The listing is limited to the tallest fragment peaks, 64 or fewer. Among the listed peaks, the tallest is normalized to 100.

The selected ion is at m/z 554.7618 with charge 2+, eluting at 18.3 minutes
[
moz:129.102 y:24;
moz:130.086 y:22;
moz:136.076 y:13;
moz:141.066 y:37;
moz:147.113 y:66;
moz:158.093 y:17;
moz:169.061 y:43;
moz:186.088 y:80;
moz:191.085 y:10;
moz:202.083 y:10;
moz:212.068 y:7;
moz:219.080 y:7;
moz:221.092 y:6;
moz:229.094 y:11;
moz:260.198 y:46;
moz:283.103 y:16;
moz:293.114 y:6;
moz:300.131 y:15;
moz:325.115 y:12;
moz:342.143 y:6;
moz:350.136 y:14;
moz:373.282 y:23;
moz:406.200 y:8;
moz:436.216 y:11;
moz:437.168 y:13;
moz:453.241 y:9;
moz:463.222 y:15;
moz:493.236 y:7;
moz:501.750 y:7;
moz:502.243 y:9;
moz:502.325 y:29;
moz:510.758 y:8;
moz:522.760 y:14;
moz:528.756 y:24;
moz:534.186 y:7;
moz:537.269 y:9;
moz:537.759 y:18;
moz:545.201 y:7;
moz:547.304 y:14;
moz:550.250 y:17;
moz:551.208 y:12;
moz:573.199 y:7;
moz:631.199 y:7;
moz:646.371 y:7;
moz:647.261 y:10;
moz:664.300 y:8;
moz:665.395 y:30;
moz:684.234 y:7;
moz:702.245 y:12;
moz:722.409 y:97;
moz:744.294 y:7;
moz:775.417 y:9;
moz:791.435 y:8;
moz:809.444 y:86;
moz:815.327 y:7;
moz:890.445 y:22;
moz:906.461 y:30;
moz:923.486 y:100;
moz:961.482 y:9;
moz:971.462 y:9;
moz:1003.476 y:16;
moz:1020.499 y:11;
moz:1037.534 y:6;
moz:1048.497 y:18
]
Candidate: M(ox)ADEVQIMR, probability 90%
Elemental formula: C44H77N13O16S2
Precursor error: +3.4 ppm
Explained intensity: 9%
Bonds covered: 5 of 8
Protein match: Glutamyl-tRNA(Gln) amidotransferase subunit E (gatE, Q6LXT2)
Location: 112-120
Protein's organism: Methanococcus maripaludis
Order taken from the database: Q6-R9
Fragment ions: 158.093 y1-NH3, 191.085 a2, 219.080 b2, 522.760 precursor-CH4SO 2+, 547.304 y4, 646.371 y5, 775.417 y6, 890.445 y7, 961.482 y8
Further peaks fit a co-eluting peptide: ANNSGYEIIK (2+, m/z 554.79): 147.113 y1, 186.088 b2, 260.198 y2, 300.131 b3, 373.282 y3, 502.325 y4, 722.409 y6, 809.444 y7, 923.486 y8, 1037.534 y9

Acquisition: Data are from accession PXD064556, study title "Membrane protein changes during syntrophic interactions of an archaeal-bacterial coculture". The study covers Nitratidesulfovibrio vulgaris str. Hildenborough and Methanococcus maripaludis S2. Experimental condition: treatment: monoculture; material: whole cells; medium: CCMA medium, anaerobic, 37 °C; time: stationary phase. Proteolytic enzyme: trypsin. The mass spectrometer used was Orbitrap Exploris 480, with HCD as the fragmentation method.